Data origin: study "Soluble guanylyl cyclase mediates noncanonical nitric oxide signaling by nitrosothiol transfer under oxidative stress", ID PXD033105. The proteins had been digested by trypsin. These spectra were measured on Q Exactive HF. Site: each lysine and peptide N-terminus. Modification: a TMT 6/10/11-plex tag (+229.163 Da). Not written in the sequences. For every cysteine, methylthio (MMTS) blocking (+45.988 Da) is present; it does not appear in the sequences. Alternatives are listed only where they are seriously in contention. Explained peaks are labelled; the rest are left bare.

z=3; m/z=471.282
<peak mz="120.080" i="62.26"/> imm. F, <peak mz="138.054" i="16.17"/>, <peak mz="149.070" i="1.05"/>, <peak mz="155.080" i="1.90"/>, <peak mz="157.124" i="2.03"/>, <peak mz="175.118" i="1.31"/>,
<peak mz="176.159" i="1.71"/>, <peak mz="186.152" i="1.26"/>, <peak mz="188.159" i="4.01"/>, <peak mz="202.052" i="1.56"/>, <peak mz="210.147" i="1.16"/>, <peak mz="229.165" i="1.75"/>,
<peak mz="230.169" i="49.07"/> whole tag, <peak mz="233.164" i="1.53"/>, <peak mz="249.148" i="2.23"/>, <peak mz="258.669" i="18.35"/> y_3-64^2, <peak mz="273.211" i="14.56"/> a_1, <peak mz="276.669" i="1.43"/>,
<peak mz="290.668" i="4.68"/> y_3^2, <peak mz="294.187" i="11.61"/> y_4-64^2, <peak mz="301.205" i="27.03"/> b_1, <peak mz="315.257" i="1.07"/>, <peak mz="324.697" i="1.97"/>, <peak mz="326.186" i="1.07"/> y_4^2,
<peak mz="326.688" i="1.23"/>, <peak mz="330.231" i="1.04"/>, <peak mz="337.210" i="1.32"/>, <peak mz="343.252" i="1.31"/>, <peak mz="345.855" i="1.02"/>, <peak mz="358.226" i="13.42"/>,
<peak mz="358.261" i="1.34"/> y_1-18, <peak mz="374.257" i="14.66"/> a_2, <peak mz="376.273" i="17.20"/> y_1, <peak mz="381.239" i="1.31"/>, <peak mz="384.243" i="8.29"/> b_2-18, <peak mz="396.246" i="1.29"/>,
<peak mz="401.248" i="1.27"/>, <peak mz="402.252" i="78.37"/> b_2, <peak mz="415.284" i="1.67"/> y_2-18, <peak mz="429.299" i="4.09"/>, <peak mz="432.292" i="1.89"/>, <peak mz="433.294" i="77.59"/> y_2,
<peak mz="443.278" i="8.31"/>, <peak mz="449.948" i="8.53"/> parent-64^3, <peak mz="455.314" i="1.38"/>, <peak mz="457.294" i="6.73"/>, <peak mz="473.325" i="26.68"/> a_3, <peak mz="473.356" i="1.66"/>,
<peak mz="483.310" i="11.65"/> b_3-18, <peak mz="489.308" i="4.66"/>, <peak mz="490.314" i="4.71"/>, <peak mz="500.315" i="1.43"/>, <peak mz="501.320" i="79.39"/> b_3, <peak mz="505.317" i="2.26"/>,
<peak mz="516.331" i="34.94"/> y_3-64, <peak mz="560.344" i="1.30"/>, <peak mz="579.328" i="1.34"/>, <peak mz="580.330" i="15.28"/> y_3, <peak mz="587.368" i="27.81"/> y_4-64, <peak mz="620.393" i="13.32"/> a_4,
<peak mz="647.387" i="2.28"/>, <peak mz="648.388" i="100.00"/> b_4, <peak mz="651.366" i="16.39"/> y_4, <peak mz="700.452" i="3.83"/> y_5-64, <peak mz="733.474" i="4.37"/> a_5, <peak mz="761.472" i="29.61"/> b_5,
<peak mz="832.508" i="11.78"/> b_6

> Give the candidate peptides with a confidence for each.
ATVFLAM[+15.9949]GK - almost certain

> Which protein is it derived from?
DnaJ homolog subfamily C member 3 (Dnajc3, Q91YW3, Mus musculus), residues 78 to 86 (not unique: other genes encoding it, 1).

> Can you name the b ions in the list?
b1, b2, b3, b4, b5 and b6.

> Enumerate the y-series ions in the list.
y1, y2, y3 and y4.

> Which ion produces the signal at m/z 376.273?
The signal at m/z 376.273 corresponds to y_1, namely the last residue (K), charge 1+.